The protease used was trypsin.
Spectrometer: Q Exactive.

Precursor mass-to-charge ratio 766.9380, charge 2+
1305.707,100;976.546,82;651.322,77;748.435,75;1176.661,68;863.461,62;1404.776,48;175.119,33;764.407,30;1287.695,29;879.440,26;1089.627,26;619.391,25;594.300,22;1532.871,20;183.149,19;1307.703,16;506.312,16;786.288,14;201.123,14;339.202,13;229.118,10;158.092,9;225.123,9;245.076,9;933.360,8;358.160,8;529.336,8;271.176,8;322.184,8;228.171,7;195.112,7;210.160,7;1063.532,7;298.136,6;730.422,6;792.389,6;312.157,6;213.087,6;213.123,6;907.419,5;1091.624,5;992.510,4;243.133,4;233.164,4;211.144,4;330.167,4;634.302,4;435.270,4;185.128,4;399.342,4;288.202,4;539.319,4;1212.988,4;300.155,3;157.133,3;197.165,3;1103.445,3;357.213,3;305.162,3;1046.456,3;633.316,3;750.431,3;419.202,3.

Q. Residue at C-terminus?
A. Arginine, symbol R.

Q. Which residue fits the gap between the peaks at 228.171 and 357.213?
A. A residue mass of 129.043, that of glutamate (E), matches the observed gap of 129.042.

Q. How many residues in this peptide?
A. Peptide length = 13 residues.

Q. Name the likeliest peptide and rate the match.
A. KVESLLDEIAFLR
Confidence: 0.99

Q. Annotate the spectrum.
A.
* 157.13 = internal-IA-CO
* 158.09 = y1-NH3
* 175.12 = y1
* 185.13 = internal-IA
* 201.12 = internal-SL
* 210.16 = b2-H2O
* 211.14 = b2-NH3
* 225.12 = internal-EI-H2O
* 228.17 = b2
* 229.12 = internal-VE
* 243.13 = internal-EI
* 245.08 = internal-DE
* 271.18 = y2-NH3
* 288.20 = y2
* 312.16 = internal-ESL-H2O
* 330.17 = internal-ESL
* 339.20 = b3-H2O
* 357.21 = b3
* 358.16 = internal-LDE
* 435.27 = y3
* 506.31 = y4
* 539.32 = b5-H2O
* 619.39 = y5
* 730.42 = y6-H2O
* 748.44 = y6
* 863.46 = y7
* 976.55 = y8
* 1089.63 = y9
* 1176.66 = y10
* 1287.70 = y11-H2O
* 1305.71 = y11
* 1404.78 = y12
* 1532.87 = precursor

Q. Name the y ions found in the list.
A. y1, y2, y3, y4, y5, y6, y7, y8, y9, y10, y11 and y12.

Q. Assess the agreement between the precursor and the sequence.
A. Since the calculated m/z is 766.9378, the error works out to +0.3 ppm.